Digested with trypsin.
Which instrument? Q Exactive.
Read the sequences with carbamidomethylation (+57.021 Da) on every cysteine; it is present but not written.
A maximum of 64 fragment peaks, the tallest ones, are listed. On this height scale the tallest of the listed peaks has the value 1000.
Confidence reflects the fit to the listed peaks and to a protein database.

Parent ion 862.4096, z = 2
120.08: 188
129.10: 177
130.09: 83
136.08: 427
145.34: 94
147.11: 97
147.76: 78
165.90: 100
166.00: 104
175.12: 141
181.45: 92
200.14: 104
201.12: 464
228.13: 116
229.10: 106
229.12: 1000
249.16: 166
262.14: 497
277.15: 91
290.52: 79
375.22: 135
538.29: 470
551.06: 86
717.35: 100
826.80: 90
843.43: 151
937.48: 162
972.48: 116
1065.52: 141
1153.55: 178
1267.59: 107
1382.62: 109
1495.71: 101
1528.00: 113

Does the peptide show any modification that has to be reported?
No, none to report.

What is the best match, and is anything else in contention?
VELDNSEWNVYIDK [confident]

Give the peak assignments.
229.12 b2
262.14 y2
538.29 y4
201.12 a2
136.08 immonium Y
1153.55 y9
129.10 y1-H2O
249.16 int(YI-CO)
937.48 y7
375.22 y3
1382.62 y11
1267.59 y10
1495.71 y12
147.11 y1
277.15 int(YI)
130.09 y1-NH3

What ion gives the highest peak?
That peak, m/z 229.12, is b2: the first 2 residues (VE), charge 1+.

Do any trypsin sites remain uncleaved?
None.